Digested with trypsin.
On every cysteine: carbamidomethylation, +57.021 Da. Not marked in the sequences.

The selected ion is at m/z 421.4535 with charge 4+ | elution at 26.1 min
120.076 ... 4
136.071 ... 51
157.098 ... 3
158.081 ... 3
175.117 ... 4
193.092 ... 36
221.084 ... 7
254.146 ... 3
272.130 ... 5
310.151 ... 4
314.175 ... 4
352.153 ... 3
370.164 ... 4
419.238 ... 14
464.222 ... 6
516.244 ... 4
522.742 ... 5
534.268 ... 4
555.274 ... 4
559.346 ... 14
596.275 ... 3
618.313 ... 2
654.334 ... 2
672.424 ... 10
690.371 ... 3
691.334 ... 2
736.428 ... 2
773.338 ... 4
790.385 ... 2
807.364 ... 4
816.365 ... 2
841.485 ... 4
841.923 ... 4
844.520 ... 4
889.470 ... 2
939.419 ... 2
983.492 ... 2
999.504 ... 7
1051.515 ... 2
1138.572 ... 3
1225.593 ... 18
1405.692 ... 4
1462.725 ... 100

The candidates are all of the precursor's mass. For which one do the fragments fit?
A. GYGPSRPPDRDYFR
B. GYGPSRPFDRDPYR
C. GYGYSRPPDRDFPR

Best fit: C
Matched b and y ions: 4 for A, 3 for B and 7 for C.

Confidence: 99%
Interpreted peaks: {"y1": 175.117, "y3": 419.238, "int GYSR": 464.222, "y4": 534.268, "y5": 690.371, "y8": 999.504, "y9-NH3": 1138.572, "y10-NH3": 1225.593, "y11": 1405.692, "y12": 1462.725}